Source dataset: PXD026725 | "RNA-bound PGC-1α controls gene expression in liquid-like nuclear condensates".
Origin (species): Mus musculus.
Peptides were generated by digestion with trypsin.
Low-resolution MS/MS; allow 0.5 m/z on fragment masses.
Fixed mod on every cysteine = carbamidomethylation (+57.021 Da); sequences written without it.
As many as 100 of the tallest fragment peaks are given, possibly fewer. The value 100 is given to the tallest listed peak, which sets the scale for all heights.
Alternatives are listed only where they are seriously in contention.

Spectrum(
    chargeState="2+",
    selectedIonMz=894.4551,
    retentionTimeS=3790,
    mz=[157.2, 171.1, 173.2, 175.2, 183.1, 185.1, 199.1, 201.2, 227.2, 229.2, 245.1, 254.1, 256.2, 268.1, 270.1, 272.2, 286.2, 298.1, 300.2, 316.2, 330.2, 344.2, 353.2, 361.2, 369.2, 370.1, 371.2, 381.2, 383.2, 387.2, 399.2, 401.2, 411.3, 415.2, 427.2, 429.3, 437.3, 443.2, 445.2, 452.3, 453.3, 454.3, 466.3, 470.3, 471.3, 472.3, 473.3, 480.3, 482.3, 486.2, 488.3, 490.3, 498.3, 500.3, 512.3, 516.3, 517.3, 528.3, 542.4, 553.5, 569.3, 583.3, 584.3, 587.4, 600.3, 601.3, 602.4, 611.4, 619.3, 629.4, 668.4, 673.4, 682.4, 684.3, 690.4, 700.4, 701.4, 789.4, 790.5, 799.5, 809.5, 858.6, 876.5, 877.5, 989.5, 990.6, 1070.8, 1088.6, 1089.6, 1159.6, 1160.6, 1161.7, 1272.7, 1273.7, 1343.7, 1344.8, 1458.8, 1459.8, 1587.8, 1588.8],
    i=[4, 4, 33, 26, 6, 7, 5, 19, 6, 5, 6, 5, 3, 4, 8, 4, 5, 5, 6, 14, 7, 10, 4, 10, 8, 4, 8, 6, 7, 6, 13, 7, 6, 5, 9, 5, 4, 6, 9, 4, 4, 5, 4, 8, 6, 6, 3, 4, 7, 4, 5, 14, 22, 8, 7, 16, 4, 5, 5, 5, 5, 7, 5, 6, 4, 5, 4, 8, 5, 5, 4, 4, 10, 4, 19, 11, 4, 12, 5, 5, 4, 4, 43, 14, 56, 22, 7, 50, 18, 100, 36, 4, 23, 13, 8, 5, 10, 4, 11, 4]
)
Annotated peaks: y11 (1159.6), y9 (989.5), y10 (1088.6), y8 (876.5), y11 isotope (1160.6), a2 (173.2), y1 (175.2), y12 (1272.7), b5-H2O (498.3), y9 isotope (990.6), y6 (690.4), b2 (201.2), y10 isotope (1089.6), b5 (516.3), y4 (490.3), y8 isotope (877.5), y12 isotope (1273.7), y7 (789.4), y15 (1587.8), b7 (700.4), b7-H2O (682.4), y3-NH3 (344.2), y3 (361.2), y14 (1458.8), b4 (445.2), b4-H2O (427.2), y13 (1343.7), b6-H2O (611.4), b3 (330.2), b2-H2O (183.1), b8 (799.5), y7 isotope (790.5), y13 isotope (1344.8), y5 (619.3), b6 (629.4), a5 (488.3), y2-H2O (272.2), y6-NH3 (673.4), y14 isotope (1459.8), y15 isotope (1588.8), b5 isotope (517.3), y1-H2O (157.2), b7 isotope (701.4)
Leading candidate: TVEDAIAVLSVAEEADR
Certainty: firm
PTMs: none; Mass error: +0.4 ppm; Share of listed intensity explained: 69%; Bonds covered: 14 of 16; Protein: Coiled-coil domain-containing protein 124 (Ccdc124, Q9D8X2); Organism: Mus musculus; Stretches of unproven order: T1-V2, A15-D16